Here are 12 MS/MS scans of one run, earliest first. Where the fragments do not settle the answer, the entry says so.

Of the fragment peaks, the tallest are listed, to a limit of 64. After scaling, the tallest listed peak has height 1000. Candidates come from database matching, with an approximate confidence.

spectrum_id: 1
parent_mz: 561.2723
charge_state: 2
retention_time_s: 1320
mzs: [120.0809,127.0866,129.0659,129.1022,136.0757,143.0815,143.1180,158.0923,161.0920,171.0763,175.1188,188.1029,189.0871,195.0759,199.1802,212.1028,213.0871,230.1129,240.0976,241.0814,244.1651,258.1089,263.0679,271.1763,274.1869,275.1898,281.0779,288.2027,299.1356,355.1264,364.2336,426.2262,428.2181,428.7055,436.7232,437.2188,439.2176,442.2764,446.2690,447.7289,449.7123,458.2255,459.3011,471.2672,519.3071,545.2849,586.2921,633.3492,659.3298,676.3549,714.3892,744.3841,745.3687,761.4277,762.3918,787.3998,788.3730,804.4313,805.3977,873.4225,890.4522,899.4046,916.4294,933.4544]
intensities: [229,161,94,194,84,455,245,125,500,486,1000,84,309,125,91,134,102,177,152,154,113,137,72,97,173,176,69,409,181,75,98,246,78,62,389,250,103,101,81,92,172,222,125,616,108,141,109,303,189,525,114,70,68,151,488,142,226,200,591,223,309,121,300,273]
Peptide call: STQENCK[+43.0058]IR
Certainty: tentative, 40%
Peak identities: y1 at 175.1188; y2 at 288.2027; y3 at 459.3011; y5 at 676.3549; y6 at 805.3977; y7 at 933.4544; b2 at 189.0871; y1-17 at 158.0923; y2-17 at 271.1763; y3-17 at 442.2764; y4-17 at 545.2849; y5-17 at 659.3298; y6-17 at 788.3730; y7-17 at 916.4294; y7-18^2+ at 458.2255; b2-18 at 171.0763; b3-18 at 299.1356; a2 at 161.0920; internal TQ-18 at 212.1028; internal TQ at 230.1129; internal QE-18 at 240.0976; internal QE at 258.1089

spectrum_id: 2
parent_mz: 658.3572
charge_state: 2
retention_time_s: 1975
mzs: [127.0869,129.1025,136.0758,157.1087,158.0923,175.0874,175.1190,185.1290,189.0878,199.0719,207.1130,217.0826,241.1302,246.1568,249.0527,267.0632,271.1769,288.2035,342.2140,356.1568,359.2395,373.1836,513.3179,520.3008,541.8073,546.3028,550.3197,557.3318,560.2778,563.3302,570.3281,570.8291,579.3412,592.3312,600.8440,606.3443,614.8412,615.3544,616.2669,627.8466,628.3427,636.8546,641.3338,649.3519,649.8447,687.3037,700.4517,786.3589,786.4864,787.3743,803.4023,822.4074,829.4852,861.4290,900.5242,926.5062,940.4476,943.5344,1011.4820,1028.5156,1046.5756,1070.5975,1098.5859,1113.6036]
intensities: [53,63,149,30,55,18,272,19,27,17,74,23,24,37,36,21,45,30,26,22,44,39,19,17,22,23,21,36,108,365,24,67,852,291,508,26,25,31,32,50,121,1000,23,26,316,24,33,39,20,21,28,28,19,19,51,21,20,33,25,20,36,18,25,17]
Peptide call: DTRNEAVK(+43.01)ALR
Certainty: good, 90%
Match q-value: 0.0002
Protein: 5'-3' exoribonuclease 1 (PTSG_06722, F2UEL5)
Protein's organism: Salpingoeca rosetta
Peak identities: y1 at 175.1190; y2 at 288.2035; y3 at 359.2395; y6 at 700.4517; y7 at 829.4852; y8 at 943.5344; y9^2+ at 550.3197; y10^2+ at 600.8440; b2 at 217.0826; b3 at 373.1836; b5 at 616.2669; b6 at 687.3037; b9 at 1028.5156; y1-18 at 157.1087; y1-17 at 158.0923; y2-17 at 271.1769; y3-17 at 342.2140; y4-17 at 513.3179; y8-17 at 926.5062; y9-17^2+ at 541.8073; y10-17^2+ at 592.3312; b2-18 at 199.0719; b3-17 at 356.1568; b8-17 at 940.4476; b9-17 at 1011.4820; a2 at 189.0878; precursor-18^2+ at 649.3519; precursor-17^2+ at 649.8447

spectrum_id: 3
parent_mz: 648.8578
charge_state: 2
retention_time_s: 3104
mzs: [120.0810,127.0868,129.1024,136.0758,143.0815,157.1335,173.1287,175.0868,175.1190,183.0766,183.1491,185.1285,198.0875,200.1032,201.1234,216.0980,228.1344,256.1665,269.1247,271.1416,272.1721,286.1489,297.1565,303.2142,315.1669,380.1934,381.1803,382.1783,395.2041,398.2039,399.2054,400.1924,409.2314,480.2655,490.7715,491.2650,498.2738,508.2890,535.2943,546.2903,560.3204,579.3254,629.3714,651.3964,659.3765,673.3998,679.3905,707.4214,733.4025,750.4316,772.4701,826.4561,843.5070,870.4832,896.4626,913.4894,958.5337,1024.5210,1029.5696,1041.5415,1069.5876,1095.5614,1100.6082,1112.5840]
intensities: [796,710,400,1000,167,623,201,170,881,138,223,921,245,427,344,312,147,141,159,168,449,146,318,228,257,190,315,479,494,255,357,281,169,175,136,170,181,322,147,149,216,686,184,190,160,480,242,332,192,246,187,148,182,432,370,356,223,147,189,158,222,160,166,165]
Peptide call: LAAQYK(+43.01)ALGYR
Certainty: good, 90%
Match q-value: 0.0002
Peak identities: y1 at 175.1190; y3 at 395.2041; y4 at 508.2890; y5 at 579.3254; y6 at 750.4316; y7 at 913.4894; y8 at 1041.5415; y9 at 1112.5840; b2 at 185.1285; b3 at 256.1665; b9^2+ at 480.2655; y4-17 at 491.2650; y6-17 at 733.4025; y7-17 at 896.4626; y8-17 at 1024.5210; y9-17 at 1095.5614; a2 at 157.1335; internal AAQ at 271.1416; imm Y at 136.0758

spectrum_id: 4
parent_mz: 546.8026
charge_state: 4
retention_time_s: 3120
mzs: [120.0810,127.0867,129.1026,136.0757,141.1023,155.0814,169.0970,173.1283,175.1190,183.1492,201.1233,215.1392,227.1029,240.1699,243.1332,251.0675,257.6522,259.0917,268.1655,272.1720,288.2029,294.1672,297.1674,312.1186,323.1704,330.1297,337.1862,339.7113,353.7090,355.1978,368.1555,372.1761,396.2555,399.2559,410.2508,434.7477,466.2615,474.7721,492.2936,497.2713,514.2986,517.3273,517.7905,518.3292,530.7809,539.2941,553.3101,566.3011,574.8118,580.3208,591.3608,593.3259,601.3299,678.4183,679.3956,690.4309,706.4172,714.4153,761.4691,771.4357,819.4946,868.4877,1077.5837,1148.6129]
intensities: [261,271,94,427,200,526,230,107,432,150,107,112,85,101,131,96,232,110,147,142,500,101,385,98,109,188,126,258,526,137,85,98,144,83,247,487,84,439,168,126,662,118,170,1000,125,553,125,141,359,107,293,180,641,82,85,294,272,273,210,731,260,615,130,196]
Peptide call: RHQK(+43.01)IIEEAPAPGLSPELR
Certainty: good, 90%
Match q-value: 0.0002
Protein: 3-methylcrotonyl CoA carboxylase (PTSG_07327, F2UJ36)
Protein's organism: Salpingoeca rosetta
Peak identities: y1 at 175.1190; y2 at 288.2029; y4 at 514.2986; y4^2+ at 257.6522; y5 at 601.3299; y6 at 714.4153; y7 at 771.4357; y8 at 868.4877; y8^2+ at 434.7477; b2 at 294.1672; b4 at 593.3259; b4^2+ at 297.1674; b5 at 706.4172; b5^2+ at 353.7090; b6 at 819.4946; b6^2+ at 410.2508; b7^2+ at 474.7721; b8 at 1077.5837; b8^2+ at 539.2941; b9 at 1148.6129; b9^2+ at 574.8118; y4-17 at 497.2713; b7-17^2+ at 466.2615; b8-17^2+ at 530.7809; b9-17^2+ at 566.3011; a5 at 678.4183; internal PG-28 at 127.0867; internal AP-28 at 141.1023; internal PG at 155.0814; internal AP at 169.0970; internal LS-28 at 173.1283; internal LS at 201.1233; internal IE-28 at 215.1392; internal PE at 227.1029; internal IE at 243.1332; internal EE at 259.0917; internal PGL at 268.1655; internal EEA-18 at 312.1186; internal PAPG at 323.1704; internal EEA at 330.1297; internal APAP at 337.1862; internal PGLS at 355.1978; internal IEE at 372.1761

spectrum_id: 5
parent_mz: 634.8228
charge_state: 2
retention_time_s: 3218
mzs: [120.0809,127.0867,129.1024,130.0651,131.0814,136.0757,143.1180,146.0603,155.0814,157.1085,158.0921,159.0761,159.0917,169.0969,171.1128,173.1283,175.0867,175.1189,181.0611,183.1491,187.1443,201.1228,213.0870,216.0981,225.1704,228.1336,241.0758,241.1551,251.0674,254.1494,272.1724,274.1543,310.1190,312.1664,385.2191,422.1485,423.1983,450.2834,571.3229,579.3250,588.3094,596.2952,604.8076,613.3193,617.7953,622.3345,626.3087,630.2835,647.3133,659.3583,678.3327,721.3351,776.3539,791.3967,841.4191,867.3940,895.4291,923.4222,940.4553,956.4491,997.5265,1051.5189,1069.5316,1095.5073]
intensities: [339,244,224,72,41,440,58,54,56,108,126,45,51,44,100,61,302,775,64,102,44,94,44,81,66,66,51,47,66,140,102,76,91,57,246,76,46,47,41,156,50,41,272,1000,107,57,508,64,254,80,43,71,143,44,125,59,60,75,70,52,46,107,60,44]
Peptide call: RLDFDEFK(+43.01)R
Certainty: good, 90%
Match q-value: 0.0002
Protein: Calmodulin (PTSG_03268, F2U4P7)
Protein's organism: Salpingoeca rosetta
Peak identities: y1 at 175.1189; y4 at 622.3345; b3 at 385.2191; b5 at 647.3133; b6 at 776.3539; b7 at 923.4222; y1-18 at 157.1085; y1-17 at 158.0921; y6-17 at 867.3940; y8-17 at 1095.5073; b5-17 at 630.2835; a7 at 895.4291; precursor-17^2+ at 626.3087; imm F at 120.0809

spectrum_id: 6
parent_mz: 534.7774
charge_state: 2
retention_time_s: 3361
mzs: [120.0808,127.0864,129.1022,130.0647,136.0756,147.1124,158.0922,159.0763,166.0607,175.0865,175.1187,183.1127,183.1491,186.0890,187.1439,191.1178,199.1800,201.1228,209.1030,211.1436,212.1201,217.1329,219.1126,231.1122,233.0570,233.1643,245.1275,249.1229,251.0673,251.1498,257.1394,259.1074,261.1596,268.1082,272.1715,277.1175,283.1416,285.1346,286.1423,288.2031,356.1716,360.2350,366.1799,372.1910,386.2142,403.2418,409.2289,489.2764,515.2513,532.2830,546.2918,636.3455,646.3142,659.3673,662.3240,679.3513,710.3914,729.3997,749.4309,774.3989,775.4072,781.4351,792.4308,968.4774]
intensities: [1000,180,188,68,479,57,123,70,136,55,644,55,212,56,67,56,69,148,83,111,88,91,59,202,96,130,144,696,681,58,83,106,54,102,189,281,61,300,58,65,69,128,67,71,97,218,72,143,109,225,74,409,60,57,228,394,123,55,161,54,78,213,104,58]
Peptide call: EFIFEGK(+43.01)R
Certainty: good, 85%
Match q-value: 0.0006
Peak identities: y1 at 175.1187; y3 at 403.2418; y4 at 532.2830; y5 at 679.3513; y6 at 792.4308; b2 at 277.1175; y1-17 at 158.0922; y3-17 at 386.2142; y4-17 at 515.2513; y5-17 at 662.3240; y6-17 at 775.4072; b2-18 at 259.1074; b3-18 at 372.1910; a2 at 249.1229; internal FI-28 at 233.1643; internal FI at 261.1596; imm F at 120.0808

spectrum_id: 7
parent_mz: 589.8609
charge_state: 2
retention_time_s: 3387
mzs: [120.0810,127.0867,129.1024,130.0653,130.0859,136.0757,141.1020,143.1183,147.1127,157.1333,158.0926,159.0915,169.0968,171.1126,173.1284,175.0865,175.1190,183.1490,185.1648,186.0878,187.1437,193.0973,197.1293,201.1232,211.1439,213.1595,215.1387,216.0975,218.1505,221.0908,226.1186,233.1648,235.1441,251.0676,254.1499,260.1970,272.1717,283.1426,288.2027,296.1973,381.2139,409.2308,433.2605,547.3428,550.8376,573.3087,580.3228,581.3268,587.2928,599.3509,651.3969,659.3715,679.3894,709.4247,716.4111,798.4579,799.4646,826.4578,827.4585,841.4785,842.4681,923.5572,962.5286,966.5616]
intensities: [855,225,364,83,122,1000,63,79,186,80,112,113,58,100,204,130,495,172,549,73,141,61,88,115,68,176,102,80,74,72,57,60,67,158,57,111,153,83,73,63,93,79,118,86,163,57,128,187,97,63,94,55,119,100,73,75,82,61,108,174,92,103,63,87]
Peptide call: LVTLK(+43.01)TVYAK
Certainty: fair, 65%
Peak identities: y1 at 147.1127; y2 at 218.1505; y3 at 381.2139; y5 at 581.3268; y7^2+ at 433.2605; y8 at 966.5616; b2 at 213.1595; y1-18 at 129.1024; y1-17 at 130.0859; y2-17 at 201.1232; b3-18 at 296.1973; a2 at 185.1648; imm Y at 136.0757

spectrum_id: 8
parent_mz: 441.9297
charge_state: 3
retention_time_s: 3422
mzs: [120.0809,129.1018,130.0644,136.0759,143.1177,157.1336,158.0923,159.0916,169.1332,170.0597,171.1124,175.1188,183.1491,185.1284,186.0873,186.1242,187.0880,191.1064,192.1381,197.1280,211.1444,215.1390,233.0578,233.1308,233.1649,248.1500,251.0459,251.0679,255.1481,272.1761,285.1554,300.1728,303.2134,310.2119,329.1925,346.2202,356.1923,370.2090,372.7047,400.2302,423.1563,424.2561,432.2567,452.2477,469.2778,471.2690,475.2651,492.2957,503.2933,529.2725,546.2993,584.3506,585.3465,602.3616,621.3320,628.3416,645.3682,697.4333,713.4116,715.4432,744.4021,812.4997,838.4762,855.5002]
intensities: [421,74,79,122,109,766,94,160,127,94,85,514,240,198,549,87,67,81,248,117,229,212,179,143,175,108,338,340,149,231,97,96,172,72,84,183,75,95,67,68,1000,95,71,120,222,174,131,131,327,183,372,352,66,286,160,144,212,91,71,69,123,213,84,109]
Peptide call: AIANVPLVAEK(+43.01)R
Certainty: good, 90%
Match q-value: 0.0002
Protein: Crooked neck protein (PTSG_07502, F2UIX0)
Protein's organism: Salpingoeca rosetta
Peak identities: y1 at 175.1188; y2 at 346.2202; y3 at 475.2651; y4 at 546.2993; y5 at 645.3682; y7 at 855.5002; b2 at 185.1284; b4 at 370.2090; b5 at 469.2778; y1-17 at 158.0923; y2-17 at 329.1925; y4-17 at 529.2725; y5-17 at 628.3416; y7-17 at 838.4762; b5-17 at 452.2477; a2 at 157.1336; internal ANV at 285.1554; internal VPL at 310.2119; internal NVPL at 424.2561

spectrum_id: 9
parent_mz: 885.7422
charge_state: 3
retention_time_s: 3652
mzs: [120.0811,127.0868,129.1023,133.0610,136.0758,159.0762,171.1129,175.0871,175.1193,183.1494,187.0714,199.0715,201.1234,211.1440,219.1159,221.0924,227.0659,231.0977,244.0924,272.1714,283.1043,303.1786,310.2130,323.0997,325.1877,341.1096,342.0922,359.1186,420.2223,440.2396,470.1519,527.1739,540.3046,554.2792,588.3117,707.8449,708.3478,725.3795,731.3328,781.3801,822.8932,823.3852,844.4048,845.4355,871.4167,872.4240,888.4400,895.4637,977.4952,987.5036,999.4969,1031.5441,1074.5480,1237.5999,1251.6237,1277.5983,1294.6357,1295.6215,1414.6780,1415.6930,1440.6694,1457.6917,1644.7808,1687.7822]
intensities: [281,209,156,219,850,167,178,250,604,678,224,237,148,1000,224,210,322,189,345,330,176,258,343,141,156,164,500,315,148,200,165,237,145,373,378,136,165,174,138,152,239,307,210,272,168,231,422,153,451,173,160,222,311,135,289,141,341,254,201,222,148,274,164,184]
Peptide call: EDDQGNPLVTEYGYSVYK(+43.01)NHQR
Certainty: good, 90%
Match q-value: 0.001
Protein: DNA replication licensing factor MCM3 (PTSG_04316, F2U872)
Protein's organism: Salpingoeca rosetta
Peak identities: y1 at 175.1193; y2 at 303.1786; y3 at 440.2396; y4 at 554.2792; y5 at 725.3795; y6 at 888.4400; y7 at 987.5036; y8 at 1074.5480; y9 at 1237.5999; y10 at 1294.6357; y11 at 1457.6917; y13 at 1687.7822; y13^2+ at 844.4048; y5-17 at 708.3478; y6-17 at 871.4167; y10-17 at 1277.5983; y11-17 at 1440.6694; b2-18 at 227.0659; b3-18 at 342.0922; b4-18 at 470.1519; b5-18 at 527.1739; internal PLV at 310.2130; internal NPL at 325.1877; internal DDQ at 359.1186; internal PLVTE at 540.3046; imm Y at 136.0758

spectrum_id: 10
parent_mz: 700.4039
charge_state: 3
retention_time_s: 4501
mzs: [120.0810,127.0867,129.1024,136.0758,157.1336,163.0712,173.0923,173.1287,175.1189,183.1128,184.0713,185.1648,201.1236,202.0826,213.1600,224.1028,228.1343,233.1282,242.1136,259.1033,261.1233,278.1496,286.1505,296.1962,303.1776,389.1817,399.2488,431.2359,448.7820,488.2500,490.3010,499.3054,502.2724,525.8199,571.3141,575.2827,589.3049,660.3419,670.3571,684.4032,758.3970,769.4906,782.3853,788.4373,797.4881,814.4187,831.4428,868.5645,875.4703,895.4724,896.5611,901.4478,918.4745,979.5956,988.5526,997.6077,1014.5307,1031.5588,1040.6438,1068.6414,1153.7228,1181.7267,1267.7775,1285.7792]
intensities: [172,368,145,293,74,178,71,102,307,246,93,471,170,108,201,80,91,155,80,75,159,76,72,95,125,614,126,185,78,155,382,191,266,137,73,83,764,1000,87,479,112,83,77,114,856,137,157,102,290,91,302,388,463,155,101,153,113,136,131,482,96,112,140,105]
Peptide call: VRVESLLVTAISK(+43.01)ASAQQR
Certainty: good, 90%
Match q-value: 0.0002
Protein: RNA helicase (PTSG_12843, F2UN04)
Protein's organism: Salpingoeca rosetta
Peak identities: y1 at 175.1189; y2 at 303.1776; y3 at 431.2359; y4 at 502.2724; y5 at 589.3049; y6 at 660.3419; y7 at 831.4428; y8 at 918.4745; y9 at 1031.5588; b5 at 571.3141; b6 at 684.4032; b7 at 797.4881; b7^2+ at 399.2488; b8 at 896.5611; b8^2+ at 448.7820; b9 at 997.6077; b9^2+ at 499.3054; b10 at 1068.6414; b11 at 1181.7267; y2-17 at 286.1505; y7-17 at 814.4187; y8-17 at 901.4478; y9-17 at 1014.5307; b2-17^2+ at 120.0810; b9-18 at 979.5956; b9-18^2+ at 490.3010; b10-18^2+ at 525.8199; a7 at 769.4906; a8 at 868.5645; a10 at 1040.6438; a11 at 1153.7228; internal TA at 173.0923; internal SL-28 at 173.1287; internal SL-18 at 183.1128; internal LV-28 at 185.1648; internal SL at 201.1236; internal LV at 213.1600

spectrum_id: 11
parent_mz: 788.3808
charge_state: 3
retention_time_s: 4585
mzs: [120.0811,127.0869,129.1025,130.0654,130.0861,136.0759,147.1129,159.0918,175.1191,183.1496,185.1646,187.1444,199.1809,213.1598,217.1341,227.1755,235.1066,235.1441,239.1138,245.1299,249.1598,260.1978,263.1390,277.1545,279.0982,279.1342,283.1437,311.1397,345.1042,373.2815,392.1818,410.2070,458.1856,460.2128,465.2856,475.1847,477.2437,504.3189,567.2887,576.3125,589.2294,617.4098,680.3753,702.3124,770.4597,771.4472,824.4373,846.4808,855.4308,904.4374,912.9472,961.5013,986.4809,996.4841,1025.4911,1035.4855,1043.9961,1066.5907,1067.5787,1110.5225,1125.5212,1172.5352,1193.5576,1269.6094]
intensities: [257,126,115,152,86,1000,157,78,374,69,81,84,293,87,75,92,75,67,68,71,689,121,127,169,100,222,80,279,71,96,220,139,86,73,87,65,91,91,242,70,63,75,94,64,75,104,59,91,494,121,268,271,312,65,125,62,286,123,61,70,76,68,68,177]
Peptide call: LYDFN[+0.9840]GNRLPFGGCQIGTAYR
Certainty: good, 90%
Protein: Glycine--tRNA ligase (PTSG_06128, F2UC11)
Protein's organism: Salpingoeca rosetta
Peak identities: y1 at 175.1191; y5 at 567.2887; y6 at 680.3753; y10 at 1025.4911; y11 at 1172.5352; y12 at 1269.6094; y16^2+ at 855.4308; y17^2+ at 912.9472; y18^2+ at 986.4809; y19^2+ at 1043.9961; y20^2+ at 1125.5212; b2 at 277.1545; b3 at 392.1818; y17-17^2+ at 904.4374; y19-17^2+ at 1035.4855; a2 at 249.1598; internal PF-28 at 217.1341; internal AY at 235.1066; internal PF at 245.1299; internal YD at 279.0982; imm F at 120.0811; imm Y at 136.0759

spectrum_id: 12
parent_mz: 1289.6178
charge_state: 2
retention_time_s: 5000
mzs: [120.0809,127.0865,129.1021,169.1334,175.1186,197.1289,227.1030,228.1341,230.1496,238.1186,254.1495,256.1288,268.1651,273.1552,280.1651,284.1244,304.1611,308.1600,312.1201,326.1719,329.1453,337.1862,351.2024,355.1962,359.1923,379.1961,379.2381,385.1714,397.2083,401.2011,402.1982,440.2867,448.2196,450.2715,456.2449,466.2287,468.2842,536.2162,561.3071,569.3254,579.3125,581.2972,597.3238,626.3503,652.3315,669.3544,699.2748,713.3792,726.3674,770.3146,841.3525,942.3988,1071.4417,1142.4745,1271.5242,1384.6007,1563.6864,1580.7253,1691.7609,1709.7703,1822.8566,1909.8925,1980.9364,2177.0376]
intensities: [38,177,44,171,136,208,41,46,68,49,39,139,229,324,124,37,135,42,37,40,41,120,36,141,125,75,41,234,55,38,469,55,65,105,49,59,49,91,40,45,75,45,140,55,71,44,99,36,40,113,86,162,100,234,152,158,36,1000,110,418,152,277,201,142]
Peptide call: TK[+43.0058]EPVASIEPVLEAETAAYCEER
Certainty: tentative, 40%
Peak identities: y1 at 175.1186; y2 at 304.1611; y4 at 536.2162; y5 at 699.2748; y6 at 770.3146; y7 at 841.3525; y8 at 942.3988; y9 at 1071.4417; y10 at 1142.4745; y11 at 1271.5242; y12 at 1384.6007; y14 at 1580.7253; y15 at 1709.7703; y16 at 1822.8566; y17 at 1909.8925; y18 at 1980.9364; y20 at 2177.0376; b2 at 273.1552; b3 at 402.1982; b6 at 669.3544; y14-17 at 1563.6864; y15-18 at 1691.7609; b2-17 at 256.1288; b3-17 at 385.1714; b5-17 at 581.2972; b6-17 at 652.3315; internal PV-28 at 169.1334; internal PV at 197.1289; internal EP at 227.1030; internal PVA at 268.1651; internal EPV-18 at 308.1600; internal EPV at 326.1719; internal PVAS at 355.1962; internal EPVA at 397.2083; internal ASIE at 401.2011; internal PVASI at 468.2842; internal PVASIE at 597.3238

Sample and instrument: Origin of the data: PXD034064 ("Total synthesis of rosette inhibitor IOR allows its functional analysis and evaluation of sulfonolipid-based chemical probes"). The protein sample was treated with trypsin for digestion.